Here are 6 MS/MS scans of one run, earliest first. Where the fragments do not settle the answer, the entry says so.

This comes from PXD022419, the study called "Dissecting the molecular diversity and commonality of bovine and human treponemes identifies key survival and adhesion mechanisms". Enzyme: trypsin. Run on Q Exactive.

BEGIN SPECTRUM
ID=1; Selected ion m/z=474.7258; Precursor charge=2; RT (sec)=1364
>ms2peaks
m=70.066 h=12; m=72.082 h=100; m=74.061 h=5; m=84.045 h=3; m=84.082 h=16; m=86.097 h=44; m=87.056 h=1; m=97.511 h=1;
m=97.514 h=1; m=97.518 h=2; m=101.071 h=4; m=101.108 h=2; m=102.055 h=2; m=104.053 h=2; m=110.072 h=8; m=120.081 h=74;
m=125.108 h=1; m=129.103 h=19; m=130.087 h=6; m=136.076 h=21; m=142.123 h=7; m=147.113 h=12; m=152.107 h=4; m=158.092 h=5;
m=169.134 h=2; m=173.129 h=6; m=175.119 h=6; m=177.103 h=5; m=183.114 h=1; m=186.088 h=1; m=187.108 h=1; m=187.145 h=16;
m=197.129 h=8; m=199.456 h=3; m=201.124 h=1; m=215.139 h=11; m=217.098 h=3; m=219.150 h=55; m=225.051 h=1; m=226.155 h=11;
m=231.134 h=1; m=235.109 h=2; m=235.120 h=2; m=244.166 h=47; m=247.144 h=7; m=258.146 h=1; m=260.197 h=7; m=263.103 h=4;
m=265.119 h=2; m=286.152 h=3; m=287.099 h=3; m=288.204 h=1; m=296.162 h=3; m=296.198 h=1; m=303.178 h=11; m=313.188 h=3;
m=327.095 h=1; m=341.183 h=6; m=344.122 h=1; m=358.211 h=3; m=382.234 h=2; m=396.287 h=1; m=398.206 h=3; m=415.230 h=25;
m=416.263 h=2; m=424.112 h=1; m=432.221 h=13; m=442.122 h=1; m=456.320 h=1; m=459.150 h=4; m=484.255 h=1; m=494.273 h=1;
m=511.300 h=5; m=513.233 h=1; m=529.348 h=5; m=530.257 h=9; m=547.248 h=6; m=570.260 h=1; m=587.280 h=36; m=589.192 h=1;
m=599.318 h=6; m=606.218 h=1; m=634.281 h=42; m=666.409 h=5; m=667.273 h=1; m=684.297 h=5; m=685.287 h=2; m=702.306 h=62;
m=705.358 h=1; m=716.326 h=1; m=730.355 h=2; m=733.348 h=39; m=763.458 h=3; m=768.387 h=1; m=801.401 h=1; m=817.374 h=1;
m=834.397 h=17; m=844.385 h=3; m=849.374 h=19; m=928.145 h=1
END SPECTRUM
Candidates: {"VFDGN[+0.9840]GNPK": "99%"}
Modifications: deamidation on N5 | Monoisotopic mass: 947.4349 Da | Error: +2.3 ppm | Order taken from the database: none
Explained peaks: immonium P 70.066, immonium V 72.082, immonium K-NH3 84.082, immonium N 87.056, immonium K 101.108, immonium F 120.081, y1-H2O 129.103, y1-NH3 130.087, y1 147.113, a2 219.150, y2-H2O 226.155, int. FD-CO 235.109, y2 244.166, b2 247.144, int. FD 263.103, int. N[+0.9840]GN 287.099, y3-NH3 341.183, int. GN[+0.9840]GN 344.122, y3 358.211, y4-NH3 398.206, y4 415.230, y5-NH3 513.233, y5 530.257, y6 587.280, y7-H2O 684.297, y7 702.306, y8 849.374

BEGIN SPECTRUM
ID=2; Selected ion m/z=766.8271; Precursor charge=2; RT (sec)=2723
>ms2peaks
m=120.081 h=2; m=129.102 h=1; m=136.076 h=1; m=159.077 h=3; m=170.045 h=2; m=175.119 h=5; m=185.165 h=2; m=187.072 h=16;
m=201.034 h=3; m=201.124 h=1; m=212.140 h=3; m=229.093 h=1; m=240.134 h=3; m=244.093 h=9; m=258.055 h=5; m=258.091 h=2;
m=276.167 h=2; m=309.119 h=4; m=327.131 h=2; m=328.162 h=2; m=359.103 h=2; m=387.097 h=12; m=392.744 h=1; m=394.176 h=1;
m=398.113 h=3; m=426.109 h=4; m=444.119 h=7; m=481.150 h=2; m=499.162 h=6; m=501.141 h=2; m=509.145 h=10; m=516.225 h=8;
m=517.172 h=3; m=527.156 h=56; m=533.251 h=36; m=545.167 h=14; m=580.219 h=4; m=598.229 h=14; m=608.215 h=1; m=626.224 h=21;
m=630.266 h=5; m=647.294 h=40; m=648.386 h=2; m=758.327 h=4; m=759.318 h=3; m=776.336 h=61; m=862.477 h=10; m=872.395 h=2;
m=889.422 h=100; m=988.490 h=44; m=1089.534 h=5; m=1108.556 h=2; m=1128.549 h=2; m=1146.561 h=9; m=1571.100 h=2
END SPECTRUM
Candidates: {"C[+39.9949]GGEGTVIENPC[+57.0215]TR": "75%"}
Explained peaks: int. GT 159.077, y1 175.119, int. GE 187.072, b2 201.034, int. TV 201.124, int. EN 244.093, b3 258.055, int. PC[+57.0215] 258.091, y2 276.167, a4 359.103, b4 387.097, b5-H2O 426.109, b5 444.119, y4-NH3 516.225, a6 517.172, b6-H2O 527.156, y4 533.251, b6 545.167, b7-H2O 626.224, y5-NH3 630.266, y5 647.294, y6 776.336, y7-NH3 872.395, y7 889.422, y8 988.490, y9 1089.534, y10-H2O 1128.549, y10 1146.561

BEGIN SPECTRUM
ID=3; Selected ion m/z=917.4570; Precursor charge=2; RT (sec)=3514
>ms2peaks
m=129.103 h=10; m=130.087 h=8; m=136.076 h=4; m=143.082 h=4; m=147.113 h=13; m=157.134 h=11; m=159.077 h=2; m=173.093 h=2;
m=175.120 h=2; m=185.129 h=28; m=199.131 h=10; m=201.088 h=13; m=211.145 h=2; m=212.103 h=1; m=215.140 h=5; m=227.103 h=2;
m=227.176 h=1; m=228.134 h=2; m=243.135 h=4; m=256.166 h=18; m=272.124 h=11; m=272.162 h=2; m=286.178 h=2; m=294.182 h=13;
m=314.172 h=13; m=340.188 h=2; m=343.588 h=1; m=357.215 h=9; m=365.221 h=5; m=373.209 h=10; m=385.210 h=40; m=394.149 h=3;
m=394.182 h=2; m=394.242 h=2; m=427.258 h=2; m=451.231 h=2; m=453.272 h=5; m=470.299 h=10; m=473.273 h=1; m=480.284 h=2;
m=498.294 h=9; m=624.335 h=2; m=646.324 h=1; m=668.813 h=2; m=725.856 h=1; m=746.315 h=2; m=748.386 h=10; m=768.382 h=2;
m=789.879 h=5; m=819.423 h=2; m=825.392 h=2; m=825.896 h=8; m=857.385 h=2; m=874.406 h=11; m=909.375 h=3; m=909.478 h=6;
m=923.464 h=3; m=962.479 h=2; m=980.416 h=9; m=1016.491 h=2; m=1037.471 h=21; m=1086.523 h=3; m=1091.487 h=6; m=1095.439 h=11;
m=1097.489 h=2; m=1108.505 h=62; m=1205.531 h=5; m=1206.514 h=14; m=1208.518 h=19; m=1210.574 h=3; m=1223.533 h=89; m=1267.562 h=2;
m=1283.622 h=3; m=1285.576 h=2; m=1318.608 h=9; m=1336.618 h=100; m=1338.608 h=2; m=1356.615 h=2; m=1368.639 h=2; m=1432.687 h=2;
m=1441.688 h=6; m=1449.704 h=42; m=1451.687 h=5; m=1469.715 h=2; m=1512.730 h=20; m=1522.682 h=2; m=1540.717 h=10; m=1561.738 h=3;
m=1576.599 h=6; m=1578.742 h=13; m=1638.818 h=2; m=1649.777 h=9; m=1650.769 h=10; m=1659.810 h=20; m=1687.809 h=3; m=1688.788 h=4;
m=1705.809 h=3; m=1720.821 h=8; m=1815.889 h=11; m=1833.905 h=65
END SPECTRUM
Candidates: {"LAAEIIDAYNNTGTAFK plus a sodium ion in place of a proton (+21.982 Da), site not determined": "80%", "LAAELIDAYNNTGTAFK with a sodium ion in place of a proton (+21.982 Da) (unlocalised)": "5%"}
These differ only by I and L, which have the same mass.
Explained peaks under the best match: y1-H2O 129.103, y1-NH3 130.087, immonium Y 136.076, int. AA 143.082, y1 147.113, a2 157.134, int. TG 159.077, int. TA 173.093, b2 185.129, int. AE 201.088, int. EI-CO 215.140, int. II 227.176, int. EI 243.135, b3 256.166, int. AAE 272.124, y2 294.182, int. AEI 314.172, a4 357.215, y3 365.221, b4 385.210, int. AEII 427.258, a5 470.299, b5-H2O 480.284, b5 498.294, y6 624.335, y12++ 668.813, b7 748.386, y14++ 789.879, b8 819.423, y15++ 825.392, y10 1086.523, y11-H2O 1205.531, y11-NH3 1206.514, b11 1210.574, y11 1223.533, y12-H2O 1318.608, y12 1336.618, b13 1368.639, y13-NH3 1432.687, y13 1449.704, b14-H2O 1451.687, a15 1512.730, b15 1540.717, y14 1578.742, y15 1649.777, y15 M+1 1650.769, a16 1659.810, b16 1687.809, y16 1720.821, precursor 1833.905

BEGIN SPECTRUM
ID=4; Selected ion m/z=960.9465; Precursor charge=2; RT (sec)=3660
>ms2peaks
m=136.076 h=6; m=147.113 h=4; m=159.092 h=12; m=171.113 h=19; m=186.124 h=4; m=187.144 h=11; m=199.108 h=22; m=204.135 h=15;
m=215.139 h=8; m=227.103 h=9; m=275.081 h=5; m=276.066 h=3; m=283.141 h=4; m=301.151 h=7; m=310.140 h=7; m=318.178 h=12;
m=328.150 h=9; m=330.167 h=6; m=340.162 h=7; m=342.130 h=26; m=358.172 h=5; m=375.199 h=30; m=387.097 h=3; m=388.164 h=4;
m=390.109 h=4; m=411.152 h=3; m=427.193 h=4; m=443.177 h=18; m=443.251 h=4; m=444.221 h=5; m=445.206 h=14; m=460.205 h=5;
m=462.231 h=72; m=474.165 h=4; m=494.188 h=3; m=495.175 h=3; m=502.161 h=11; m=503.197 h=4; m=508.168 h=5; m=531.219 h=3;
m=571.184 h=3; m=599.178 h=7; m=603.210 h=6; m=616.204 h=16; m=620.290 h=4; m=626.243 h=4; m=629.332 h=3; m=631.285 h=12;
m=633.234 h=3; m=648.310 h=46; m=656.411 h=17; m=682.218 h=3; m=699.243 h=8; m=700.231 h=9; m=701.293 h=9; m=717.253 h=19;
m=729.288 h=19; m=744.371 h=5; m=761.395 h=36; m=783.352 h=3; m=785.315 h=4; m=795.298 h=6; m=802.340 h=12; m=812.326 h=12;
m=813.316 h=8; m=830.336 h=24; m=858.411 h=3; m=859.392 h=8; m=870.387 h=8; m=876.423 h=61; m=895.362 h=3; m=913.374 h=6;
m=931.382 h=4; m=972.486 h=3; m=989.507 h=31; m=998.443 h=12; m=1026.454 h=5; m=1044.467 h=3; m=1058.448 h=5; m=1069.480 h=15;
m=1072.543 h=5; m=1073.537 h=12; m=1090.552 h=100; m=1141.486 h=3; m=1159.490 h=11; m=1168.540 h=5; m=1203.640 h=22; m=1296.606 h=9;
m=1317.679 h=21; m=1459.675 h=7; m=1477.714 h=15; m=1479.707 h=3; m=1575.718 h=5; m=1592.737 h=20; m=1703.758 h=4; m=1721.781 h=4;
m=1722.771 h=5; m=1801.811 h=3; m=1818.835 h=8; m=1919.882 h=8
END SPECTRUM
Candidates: {"TPEDC[+57.0215]NITIDLWSGNGK as its M+1 isotope": "99%"}
Modifications: carbamidomethylation on C5 | Monoisotopic mass: 1918.8731 Da | Order taken from the database: none
Explained peaks: y1 147.113, immonium W 159.092, a2 171.113, y2-H2O 186.124, int. IT-CO 187.144, b2 199.108, y2 204.135, int. IT 215.139, int. PE 227.103, int. C[+57.0215]N 275.081, int. DC[+57.0215] 276.066, y3-NH3 301.151, b3-H2O 310.140, y3 318.178, b3 328.150, int. TID 330.167, int. PED 342.130, y4-NH3 358.172, y4 375.199, int. C[+57.0215]NI 388.164, int. DC[+57.0215]N 390.109, b4 443.177, int. ITID 443.251, y5-H2O 444.221, y5-NH3 445.206, y5 462.231, int. PEDC[+57.0215] 502.161, b5 603.210, int. PEDC[+57.0215]N 616.204, y6-NH3 631.285, y6 648.310, b6-H2O 699.243, b6-NH3 700.231, b6 717.253, int. PEDC[+57.0215]NI 729.288, y7-NH3 744.371, y7 761.395, a7 802.340, b7-H2O 812.326, b7-NH3 813.316, b7 830.336, y8-H2O 858.411, y8-NH3 859.392, y8 876.423, b8-H2O 913.374, b8 931.382, y9-NH3 972.486, y9 989.507, b9-H2O 1026.454, b9 1044.467, y10-H2O 1072.543, y10-NH3 1073.537, y10 1090.552, b10-H2O 1141.486, b10 1159.490, y11 1203.640, y12 1317.679, y13 1477.714, y14-NH3 1575.718, y14 1592.737, y15-H2O 1703.758, y15 1721.781, y15 M+1 1722.771, y16-NH3 1801.811, y16 1818.835, precursor 1919.882

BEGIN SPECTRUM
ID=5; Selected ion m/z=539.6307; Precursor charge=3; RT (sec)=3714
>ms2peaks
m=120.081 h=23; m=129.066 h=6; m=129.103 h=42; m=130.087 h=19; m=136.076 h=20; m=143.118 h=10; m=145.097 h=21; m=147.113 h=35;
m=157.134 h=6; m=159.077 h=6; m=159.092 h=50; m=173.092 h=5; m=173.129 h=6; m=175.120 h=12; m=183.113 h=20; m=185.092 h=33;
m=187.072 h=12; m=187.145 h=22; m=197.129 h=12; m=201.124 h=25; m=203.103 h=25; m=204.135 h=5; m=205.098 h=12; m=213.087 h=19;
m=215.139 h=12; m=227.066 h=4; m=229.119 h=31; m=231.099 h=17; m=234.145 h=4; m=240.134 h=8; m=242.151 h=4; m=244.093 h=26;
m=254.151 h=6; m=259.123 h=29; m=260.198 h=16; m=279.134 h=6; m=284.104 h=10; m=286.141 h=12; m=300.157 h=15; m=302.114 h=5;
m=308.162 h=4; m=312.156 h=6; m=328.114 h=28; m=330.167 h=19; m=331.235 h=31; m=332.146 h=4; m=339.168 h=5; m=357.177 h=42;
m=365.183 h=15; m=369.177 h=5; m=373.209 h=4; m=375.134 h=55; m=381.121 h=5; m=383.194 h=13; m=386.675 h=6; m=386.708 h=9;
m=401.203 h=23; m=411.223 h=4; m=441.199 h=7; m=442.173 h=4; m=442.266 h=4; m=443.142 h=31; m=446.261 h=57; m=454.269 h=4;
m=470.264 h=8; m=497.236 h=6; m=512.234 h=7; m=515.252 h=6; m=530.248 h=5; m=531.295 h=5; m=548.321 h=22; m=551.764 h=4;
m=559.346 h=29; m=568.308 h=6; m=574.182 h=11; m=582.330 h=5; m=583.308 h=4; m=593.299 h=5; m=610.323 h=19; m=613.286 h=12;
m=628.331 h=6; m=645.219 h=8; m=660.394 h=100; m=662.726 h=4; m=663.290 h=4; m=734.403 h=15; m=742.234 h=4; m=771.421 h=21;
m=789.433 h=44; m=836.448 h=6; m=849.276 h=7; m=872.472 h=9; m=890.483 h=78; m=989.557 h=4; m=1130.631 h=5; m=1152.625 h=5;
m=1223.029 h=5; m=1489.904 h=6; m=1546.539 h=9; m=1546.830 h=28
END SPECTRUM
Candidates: {"LN[+0.9840]QIGTVTETIDAIK": "98%"}
Modifications: deamidation on N2 | Monoisotopic mass: 1615.8669 Da | Error: +2.1 ppm | Order taken from the database: L1-N2, G5-T6
Explained peaks: y1-H2O 129.103, y1-NH3 130.087, y1 147.113, a2 201.124, b2 229.119, y2 260.198, int. IDA 300.157, int. VTE-H2O 312.156, int. VTE 330.167, y3 331.235, int. TET 332.146, b3-H2O 339.168, b3 357.177, y7-NH3++ 386.708, int. TIDA 401.203, a4 442.266, y4 446.261, b4 470.264, y5 559.346, b6-H2O 610.323, b6 628.331, y6 660.394, y7-H2O 771.421, y7 789.433, y8-H2O 872.472, y8 890.483, y9 989.557

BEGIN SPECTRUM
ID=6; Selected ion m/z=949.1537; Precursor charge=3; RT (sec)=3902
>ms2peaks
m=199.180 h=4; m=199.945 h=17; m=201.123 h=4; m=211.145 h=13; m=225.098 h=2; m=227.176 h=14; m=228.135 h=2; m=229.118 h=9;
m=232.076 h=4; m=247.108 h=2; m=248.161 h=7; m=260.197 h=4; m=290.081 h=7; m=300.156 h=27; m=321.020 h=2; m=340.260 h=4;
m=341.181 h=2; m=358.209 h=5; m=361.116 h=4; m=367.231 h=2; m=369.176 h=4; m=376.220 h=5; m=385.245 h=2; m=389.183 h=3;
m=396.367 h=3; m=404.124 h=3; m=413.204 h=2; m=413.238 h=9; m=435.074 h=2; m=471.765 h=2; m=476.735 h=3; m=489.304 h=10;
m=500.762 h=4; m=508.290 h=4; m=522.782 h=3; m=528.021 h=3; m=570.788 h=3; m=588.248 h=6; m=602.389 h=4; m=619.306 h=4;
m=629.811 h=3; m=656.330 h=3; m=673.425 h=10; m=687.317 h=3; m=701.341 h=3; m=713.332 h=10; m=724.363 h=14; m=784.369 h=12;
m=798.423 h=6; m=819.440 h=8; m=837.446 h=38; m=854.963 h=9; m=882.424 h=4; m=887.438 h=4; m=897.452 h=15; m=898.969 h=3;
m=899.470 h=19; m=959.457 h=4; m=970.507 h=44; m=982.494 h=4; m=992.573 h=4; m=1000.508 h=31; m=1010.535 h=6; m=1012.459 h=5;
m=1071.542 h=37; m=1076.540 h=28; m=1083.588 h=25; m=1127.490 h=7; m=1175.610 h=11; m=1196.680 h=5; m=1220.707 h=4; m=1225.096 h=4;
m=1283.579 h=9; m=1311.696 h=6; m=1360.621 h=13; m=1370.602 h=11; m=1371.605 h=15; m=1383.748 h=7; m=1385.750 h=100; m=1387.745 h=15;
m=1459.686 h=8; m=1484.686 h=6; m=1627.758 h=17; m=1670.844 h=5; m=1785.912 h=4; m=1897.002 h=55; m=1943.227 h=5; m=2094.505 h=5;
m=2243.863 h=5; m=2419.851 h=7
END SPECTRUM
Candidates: {"LGHSITDLYAC[+57.0215]EVPLVC[+57.0215]QDAIIQTK as its M+1 isotope": "99%"}
Modifications: carbamidomethylation on C11 and carbamidomethylation on C17 | Monoisotopic mass: 2843.4198 Da | Order taken from the database: L1-I5, T6-D7, C11-E12, P14-L15, C17-D19, T24-K25
Explained peaks: int. II-CO 199.180, int. SI 201.123, int. PL 211.145, int. HS 225.098, int. II 227.176, int. DL 229.118, int. AC[+57.0215] 232.076, y2 248.161, int. C[+57.0215]E 290.081, int. DAI 300.156, y3-H2O 358.209, int. AC[+57.0215]E 361.116, y3 376.220, int. C[+57.0215]QD 404.124, int. DAII 413.238, y4 489.304, b9++ 500.762, b5 508.290, y5 602.389, y6 673.425, int. PLVC[+57.0215]QD 713.332, b7 724.363, y14-H2O++ 798.423, b8-H2O 819.440, b8 837.446, y15++ 887.438, b9-H2O 982.494, b9 1000.508, b10 1071.542, y9 1076.540, y10 1175.610, b12 1360.621, y12 1385.750, b13 1459.686